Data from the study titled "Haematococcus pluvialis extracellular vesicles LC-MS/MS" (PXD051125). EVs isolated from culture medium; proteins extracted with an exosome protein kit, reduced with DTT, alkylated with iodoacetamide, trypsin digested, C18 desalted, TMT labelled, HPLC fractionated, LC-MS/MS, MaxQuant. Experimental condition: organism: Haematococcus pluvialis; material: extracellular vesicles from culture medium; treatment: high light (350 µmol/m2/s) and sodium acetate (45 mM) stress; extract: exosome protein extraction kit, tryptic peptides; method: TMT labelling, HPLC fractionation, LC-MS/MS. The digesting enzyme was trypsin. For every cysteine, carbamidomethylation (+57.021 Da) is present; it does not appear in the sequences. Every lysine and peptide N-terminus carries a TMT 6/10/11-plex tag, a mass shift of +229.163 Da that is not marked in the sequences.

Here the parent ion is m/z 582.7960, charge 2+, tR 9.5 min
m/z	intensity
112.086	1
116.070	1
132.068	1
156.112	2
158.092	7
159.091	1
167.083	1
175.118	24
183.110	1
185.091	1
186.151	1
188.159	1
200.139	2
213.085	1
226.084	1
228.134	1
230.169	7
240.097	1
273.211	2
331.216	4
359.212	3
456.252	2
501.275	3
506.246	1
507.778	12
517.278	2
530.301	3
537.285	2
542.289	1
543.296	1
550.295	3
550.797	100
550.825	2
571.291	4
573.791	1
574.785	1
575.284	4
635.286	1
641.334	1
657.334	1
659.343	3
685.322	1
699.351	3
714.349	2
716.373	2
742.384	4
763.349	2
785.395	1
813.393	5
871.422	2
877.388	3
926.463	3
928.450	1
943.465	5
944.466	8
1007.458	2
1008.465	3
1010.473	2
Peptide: EM[Oxidation]EQNLR, very high, 99%
Explained intensity: 67% | Cleavages seen: 6 of 6 | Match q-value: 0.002 | Peptide ends: one end was not made by the enzyme | Order not shown by the fragments: none
Peak identities:
112.09: immonium R-NH3
158.09: y1-NH3+
175.12: y1+
230.17: cleaved tag
331.22: a1+
359.21: b1+
506.25: b2+
530.30: y4+
550.80: parent-CH4SO++
571.29: b3-CH4SO+
573.79: parent-H2O++
635.29: b3+
641.33: y5-H2O+
659.34: y5+
699.35: b4-CH4SO+
742.38: y6-CH4SO+
763.35: b4+
813.39: b5-CH4SO+
877.39: b5+